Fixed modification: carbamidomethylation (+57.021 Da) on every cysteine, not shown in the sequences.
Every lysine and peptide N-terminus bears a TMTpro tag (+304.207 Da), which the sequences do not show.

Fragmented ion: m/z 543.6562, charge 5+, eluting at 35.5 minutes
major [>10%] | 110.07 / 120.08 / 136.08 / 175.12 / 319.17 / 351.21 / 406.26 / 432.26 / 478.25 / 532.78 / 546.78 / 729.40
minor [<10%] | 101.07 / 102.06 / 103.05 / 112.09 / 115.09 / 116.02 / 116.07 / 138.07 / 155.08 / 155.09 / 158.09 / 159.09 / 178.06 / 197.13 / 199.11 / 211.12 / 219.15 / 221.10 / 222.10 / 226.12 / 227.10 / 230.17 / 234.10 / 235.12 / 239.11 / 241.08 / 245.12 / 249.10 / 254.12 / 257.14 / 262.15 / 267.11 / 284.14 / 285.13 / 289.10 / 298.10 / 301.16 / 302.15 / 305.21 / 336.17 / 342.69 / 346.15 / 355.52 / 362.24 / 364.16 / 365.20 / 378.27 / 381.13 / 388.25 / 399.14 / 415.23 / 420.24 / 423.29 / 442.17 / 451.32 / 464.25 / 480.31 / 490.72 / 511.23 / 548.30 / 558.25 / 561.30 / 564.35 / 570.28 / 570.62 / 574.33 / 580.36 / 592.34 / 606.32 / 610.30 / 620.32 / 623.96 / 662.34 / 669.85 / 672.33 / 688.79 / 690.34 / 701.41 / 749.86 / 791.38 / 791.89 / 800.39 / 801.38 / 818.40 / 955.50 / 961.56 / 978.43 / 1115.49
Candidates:
  TWHPEHFVCTHCQEEIGSR 0.99
Theoretical neutral mass: 2713.2450 Da; Error: -0.2 ppm; Bonds covered: 17 of 18; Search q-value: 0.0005; From protein: Paxillin (PXN, P49023); Location: 376-394; Protein's organism: Homo sapiens; Neutral mass: 2713.245 Da; Order taken from the database: P4-E5
Peak identities: 175.12 = y1+ +R | 262.15 = y2+ +S | 319.17 = y3+ +G | 432.26 = y4+ +I | 561.30 = y5+ +E | 690.34 = y6+ +E | 818.40 = y7+ +Q | 978.43 = y8+ +C | 1115.49 = y9+ +H | 558.25 = y9++ | 688.79 = y11++ +CT | 406.26 = b1+ +T | 592.34 = b2+ +W | 729.40 = b3+ +H | 365.20 = b3++ | 955.50 = b5+ +PE | 478.25 = b5++ | 546.78 = b6++ +H | 620.32 = b7++ +F | 669.85 = b8++ +V | 749.86 = b9++ +C | 800.39 = b10++ +T | 158.09 = y1-NH3+ | 245.12 = y2-NH3+ | 301.16 = y3-H2O+ | 302.15 = y3-NH3+ | 415.23 = y4-NH3+ | 672.33 = y6-H2O+ | 801.38 = y7-NH3+ | 574.33 = b2-H2O+ | 791.38 = b10-H2O++ | 378.27 = a1+ | 564.35 = a2+ | 701.41 = a3+ | 199.11 = int(PE-CO) | 211.12 = int(TH-CO) | 221.10 = int(TH-H2O) | 227.10 = int(PE) | 235.12 = int(HP) | 239.11 = int(TH) | 249.10 = int(EH-H2O) | 257.14 = int(HF-CO) | 267.11 = int(EH) | 285.13 = int(HF) | 289.10 = int(CQ) | 298.10 = int(HC) | 346.15 = int(HPE-H2O) | 364.16 = int(HPE) | 381.13 = int(CTH-H2O) | 399.14 = int(CTH) | 511.23 = int(PEHF) | 610.30 = int(PEHFV) | 101.07 = Q immonium | 102.06 = E immonium | 110.07 = H immonium | 112.09 = R-NH3 immonium | 120.08 = F immonium | 159.09 = W immonium | 305.21 = whole tag | 791.89 = b10-H2O++ 13C

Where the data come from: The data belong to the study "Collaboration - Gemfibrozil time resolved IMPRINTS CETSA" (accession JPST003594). Sample origin: Homo sapiens. Enzyme: trypsin. Spectra were recorded on Q Exactive using HCD fragmentation.